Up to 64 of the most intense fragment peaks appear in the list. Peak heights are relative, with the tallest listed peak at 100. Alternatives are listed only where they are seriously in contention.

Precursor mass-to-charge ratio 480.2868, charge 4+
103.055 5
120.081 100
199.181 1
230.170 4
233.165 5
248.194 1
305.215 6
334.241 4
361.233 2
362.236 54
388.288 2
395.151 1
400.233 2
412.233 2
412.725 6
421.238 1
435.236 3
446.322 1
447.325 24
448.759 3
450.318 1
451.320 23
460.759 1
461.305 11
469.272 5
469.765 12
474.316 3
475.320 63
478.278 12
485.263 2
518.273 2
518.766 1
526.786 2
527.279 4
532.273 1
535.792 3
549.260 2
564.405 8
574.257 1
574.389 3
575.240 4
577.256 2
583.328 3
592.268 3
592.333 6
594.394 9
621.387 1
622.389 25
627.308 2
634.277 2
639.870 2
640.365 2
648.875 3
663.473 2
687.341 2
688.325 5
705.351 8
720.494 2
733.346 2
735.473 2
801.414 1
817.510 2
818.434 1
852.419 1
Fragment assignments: [(451.320, "y1 +K[TMTpro]"), (564.405, "y2 +I"), (663.473, "y3 +V"), (720.494, "y4 +G"), (535.792, "y7++ +D[Cation:Al]PN"), (592.333, "y8++ +I"), (648.875, "y9++ +I"), (362.236, "b1 +[TMTpro]-G"), (475.320, "b2 +L"), (622.389, "b3 +F"), (735.473, "b4 +I"), (817.510, "y5-NH3"), (526.786, "y7-H2O++"), (527.279, "y7-NH3++"), (583.328, "y8-H2O++"), (639.870, "y9-H2O++"), (640.365, "y9-NH3++"), (334.241, "a1"), (447.325, "a2"), (594.394, "a3"), (120.081, "immonium F"), (305.215, "intact tag")]
Match: [TMTpro]-GLFIIDPNGVIK[TMTpro], carrying an aluminium ion in place of three protons (+23.958 Da) at an undetermined site [0.90]
Taxon: Homo sapiens

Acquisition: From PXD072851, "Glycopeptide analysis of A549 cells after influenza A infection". Experimental condition: organism: Homo sapiens; influenza A virus; strain: A549; material: cells; fraction: F13. Proteolysis was carried out with trypsin. Fragmentation | HCD.